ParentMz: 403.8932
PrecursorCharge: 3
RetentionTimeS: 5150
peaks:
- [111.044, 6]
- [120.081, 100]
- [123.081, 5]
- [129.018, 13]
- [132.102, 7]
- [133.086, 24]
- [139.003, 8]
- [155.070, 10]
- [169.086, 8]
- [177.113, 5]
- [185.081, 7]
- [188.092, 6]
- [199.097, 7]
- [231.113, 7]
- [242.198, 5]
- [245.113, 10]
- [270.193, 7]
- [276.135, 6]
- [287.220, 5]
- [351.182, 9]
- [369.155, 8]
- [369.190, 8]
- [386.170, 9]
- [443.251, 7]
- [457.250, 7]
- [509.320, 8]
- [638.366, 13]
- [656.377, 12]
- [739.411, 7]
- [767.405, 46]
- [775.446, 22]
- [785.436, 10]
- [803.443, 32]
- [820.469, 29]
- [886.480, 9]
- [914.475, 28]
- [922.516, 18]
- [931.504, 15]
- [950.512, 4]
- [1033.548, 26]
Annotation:
120.081,immonium F
132.102,y1
242.198,a2
270.193,b2
276.135,int. FQ
457.250,b7-18^2
509.320,b4-18
638.366,b5-18
656.377,b5
775.446,a6
785.436,b6-18
803.443,b6
914.475,b7-17
931.504,b7
Candidates:
1. RIKEEFQFL (0.99)
Precursor mass error: +2.0 ppm
Share of listed intensity explained: 47%
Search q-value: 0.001
Measured neutral mass: 1208.658 Da
Order not fixed by the main ion series: R1-I2, K3-E5

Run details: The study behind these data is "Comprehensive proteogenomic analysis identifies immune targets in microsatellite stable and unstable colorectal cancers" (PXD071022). Organism of origin: Homo sapiens. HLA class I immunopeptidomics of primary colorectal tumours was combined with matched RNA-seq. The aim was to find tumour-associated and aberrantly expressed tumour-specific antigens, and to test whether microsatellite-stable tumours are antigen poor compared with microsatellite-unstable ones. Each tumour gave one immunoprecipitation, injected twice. Recorded for this sample: material: primary tumor tissue (colon); clinical group: colorectal adenocarcinoma; extract: HLA class I peptides (W6/32 immunoprecipitation). No digest: the peptides were measured without adding a protease. The spectra were recorded on Orbitrap Ascend.